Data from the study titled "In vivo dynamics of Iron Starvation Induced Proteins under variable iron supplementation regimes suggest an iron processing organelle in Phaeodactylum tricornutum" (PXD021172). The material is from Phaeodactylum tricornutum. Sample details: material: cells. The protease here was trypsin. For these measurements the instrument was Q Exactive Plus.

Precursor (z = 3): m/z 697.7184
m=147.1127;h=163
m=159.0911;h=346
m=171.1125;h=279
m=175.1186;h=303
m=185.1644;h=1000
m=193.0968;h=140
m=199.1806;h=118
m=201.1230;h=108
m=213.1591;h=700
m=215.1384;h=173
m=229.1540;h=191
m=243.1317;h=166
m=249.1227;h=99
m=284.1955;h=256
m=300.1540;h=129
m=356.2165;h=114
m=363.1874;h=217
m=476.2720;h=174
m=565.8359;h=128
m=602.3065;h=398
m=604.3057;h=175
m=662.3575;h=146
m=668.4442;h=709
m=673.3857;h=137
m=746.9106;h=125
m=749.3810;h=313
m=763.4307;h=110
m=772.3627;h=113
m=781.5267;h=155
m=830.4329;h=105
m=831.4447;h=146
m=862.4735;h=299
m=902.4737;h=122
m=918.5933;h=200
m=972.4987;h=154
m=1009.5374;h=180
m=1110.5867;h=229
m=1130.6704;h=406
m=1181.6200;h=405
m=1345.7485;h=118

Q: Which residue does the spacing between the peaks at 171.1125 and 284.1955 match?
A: The residue matching the gap of 113.0830 is leucine or isoleucine (L/I), residue mass 113.0841.

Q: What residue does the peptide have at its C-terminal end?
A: Arginine (R)

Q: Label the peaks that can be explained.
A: {"175.12": "y1", "668.44": "y6", "781.53": "y7", "918.59": "y8", "1130.67": "y10", "565.84": "y10++", "1345.75": "y12", "673.39": "y12++", "746.91": "y13++", "171.11": "b2", "284.20": "b3", "831.44": "y14-NH3++", "300.15": "int(GLE)", "159.09": "Imm-W"}

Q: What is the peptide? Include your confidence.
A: IGLEWFTNPDHLPLIVAR (confident)
Probably co-isolated: VLATFISWLSEK/2 at m/z 697.39, with y1 147.11, b2 213.16, y3 363.19, y4 476.27, y6 749.38, y8 1009.54, y9 1110.59, y10 1181.62